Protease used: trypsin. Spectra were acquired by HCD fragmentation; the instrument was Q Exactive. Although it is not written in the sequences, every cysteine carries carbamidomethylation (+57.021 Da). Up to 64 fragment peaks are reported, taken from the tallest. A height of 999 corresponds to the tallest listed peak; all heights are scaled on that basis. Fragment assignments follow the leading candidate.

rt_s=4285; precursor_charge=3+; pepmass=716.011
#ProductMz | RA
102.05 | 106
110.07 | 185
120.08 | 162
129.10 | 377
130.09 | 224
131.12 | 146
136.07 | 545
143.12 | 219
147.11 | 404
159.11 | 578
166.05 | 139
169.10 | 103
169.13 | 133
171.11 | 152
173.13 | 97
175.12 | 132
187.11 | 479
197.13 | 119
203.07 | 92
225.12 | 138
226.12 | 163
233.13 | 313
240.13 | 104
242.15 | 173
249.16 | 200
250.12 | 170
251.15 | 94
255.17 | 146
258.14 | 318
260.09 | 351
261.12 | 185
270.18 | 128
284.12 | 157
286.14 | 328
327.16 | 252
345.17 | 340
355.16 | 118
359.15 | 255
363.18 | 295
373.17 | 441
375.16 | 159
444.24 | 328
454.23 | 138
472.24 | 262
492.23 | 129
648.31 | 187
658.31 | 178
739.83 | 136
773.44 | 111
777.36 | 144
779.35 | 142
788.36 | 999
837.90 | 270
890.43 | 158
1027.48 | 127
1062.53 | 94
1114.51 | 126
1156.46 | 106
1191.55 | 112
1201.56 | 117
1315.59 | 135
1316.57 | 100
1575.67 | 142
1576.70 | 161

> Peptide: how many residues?
Number of residues: 20.

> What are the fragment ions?
| m/z | ion |
|---|---|
| 147.11 | y1 |
| 363.18 | y3 |
| 492.23 | y4 |
| 648.31 | y6 |
| 777.36 | y7 |
| 890.43 | y8 |
| 1027.48 | y9 |
| 1114.51 | y10 |
| 1201.56 | y11 |
| 1315.59 | y12 |
| 658.31 | y12++ |
| 739.83 | y13++ |
| 788.36 | y14++ |
| 837.90 | y15++ |
| 187.11 | b2 |
| 359.15 | b4 |
| 472.24 | b5 |
| 129.10 | y1-H2O |
| 130.09 | y1-NH3 |
| 258.14 | y2-H2O |
| 345.17 | y3-H2O |
| 779.35 | y14-H2O++ |
| 169.10 | b2-H2O |
| 284.12 | b3-H2O |
| 454.23 | b5-H2O |
| 159.11 | a2 |
| 444.24 | a5 |
| 143.12 | int GI-CO |
| 169.13 | int VP-CO |
| 171.11 | int GI |
| 197.13 | int VP |
| 203.07 | int SD |
| 233.13 | int PY-CO |
| 251.15 | int HL |
| 260.09 | int SDG |
| 261.12 | int PY |
| 270.18 | int GIV |
| 286.14 | int DGI |
| 373.17 | int SDGI |
| 375.16 | int PYN |
| 102.05 | imm(E) |
| 110.07 | imm(H) |
| 136.07 | imm(Y) |

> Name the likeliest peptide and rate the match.
VSDGIVPYNSSHLEGVESEK 99%

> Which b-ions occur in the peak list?
b2, b4 and b5.

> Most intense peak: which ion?
The ion at m/z 788.36 is y14++, corresponding to the last 14 residues (PYNSSHLEGVESEK), charge 2+.

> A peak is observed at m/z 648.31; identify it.
It is y6 at m/z 648.31: the last 6 residues (GVESEK), charge 1+.